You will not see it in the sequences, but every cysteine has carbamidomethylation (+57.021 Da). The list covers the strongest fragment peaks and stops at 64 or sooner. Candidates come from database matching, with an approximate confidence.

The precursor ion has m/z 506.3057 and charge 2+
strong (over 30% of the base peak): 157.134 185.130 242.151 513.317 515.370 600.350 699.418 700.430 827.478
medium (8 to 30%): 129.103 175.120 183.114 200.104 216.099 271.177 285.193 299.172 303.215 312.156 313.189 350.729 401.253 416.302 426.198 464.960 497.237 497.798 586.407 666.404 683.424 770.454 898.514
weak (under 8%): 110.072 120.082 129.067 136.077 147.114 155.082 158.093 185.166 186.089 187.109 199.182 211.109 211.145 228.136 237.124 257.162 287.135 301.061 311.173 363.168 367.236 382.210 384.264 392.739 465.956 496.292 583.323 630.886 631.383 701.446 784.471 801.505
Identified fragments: y(1) +R (175.12), y(5) (513.32), y(5)²⁺ (257.16), y(6) +S (600.35), y(7) +V (699.42), y(8) +A (770.45), y(9) +G (827.48), y(10) +A (898.51), b(2) +LA (185.13), b(3) +G (242.15), b(4) +A (313.19), y(1)-NH3 (158.09), y(2)-NH3 (271.18), y(5)-NH3 (496.29), y(6)-NH3 (583.32), a(2) (157.13), a(4) (285.19), internal AG (129.07), internal PG (155.08), internal VS (187.11), internal AGA (200.10), internal GAV (228.14), internal AGAV (299.17)
Best match: LAGAVSPGALR
Probability: 0.99
Mods: none
Elemental formula: C44H78N14O13
Calculated monoisotopic mass: 1010.5873 Da
Precursor mass error: +9.4 ppm
Matched intensity: 60%
Bond coverage: 7 of 10
Protein's organism: Homo sapiens
Observed mass: 1010.597 Da

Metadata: Origin (species): Homo sapiens. Which fragmentation method? HCD.